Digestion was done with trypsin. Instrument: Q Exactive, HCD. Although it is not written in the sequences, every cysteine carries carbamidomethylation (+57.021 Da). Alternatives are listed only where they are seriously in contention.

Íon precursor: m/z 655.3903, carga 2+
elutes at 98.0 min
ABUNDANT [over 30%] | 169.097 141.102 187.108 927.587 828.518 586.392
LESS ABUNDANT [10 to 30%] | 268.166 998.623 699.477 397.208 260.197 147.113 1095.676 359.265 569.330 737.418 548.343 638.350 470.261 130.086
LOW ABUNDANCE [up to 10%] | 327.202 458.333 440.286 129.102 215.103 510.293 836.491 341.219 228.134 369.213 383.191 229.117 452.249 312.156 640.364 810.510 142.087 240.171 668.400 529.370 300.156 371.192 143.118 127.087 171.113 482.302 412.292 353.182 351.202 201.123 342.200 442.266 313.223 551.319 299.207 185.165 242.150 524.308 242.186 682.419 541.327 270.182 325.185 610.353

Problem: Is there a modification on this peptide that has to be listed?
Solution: No modifications to list.

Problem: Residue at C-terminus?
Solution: The residue is lysine (K).

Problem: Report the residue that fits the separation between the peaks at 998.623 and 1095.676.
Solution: Gap 97.053: proline (P), residue mass 97.053.

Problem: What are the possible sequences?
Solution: DVPAVELGAVVIK
ID confidence: 99%

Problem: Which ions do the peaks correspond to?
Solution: 129.10 = y(1)-H2O, 130.09 = y(1)-NH3, 141.10 = internal PA-CO, 143.12 = internal AV-CO, 147.11 = y(1), 169.10 = internal PA, 171.11 = internal AV, 187.11 = a(2), 201.12 = internal VE-CO, 215.10 = b(2), 228.13 = internal GAV, 229.12 = internal VE, 242.15 = internal LGA, 242.19 = y(2)-H2O, 260.20 = y(2), 268.17 = internal VPA, 270.18 = internal AVV, 300.16 = internal AVE, 312.16 = b(3), 327.20 = internal GAVV, 341.22 = internal LGAV, 342.20 = internal VEL, 359.27 = y(3), 371.19 = internal ELGA, 383.19 = b(4), 397.21 = internal PAVE, 458.33 = y(4), 510.29 = internal PAVEL, 529.37 = y(5), 548.34 = y(11) 2+, 586.39 = y(6), 699.48 = y(7), 810.51 = y(8)-H2O, 828.52 = y(8), 927.59 = y(9), 998.62 = y(10), 1095.68 = y(11)

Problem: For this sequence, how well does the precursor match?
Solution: theoretical_mz=655.3899; error=+0.6 ppm.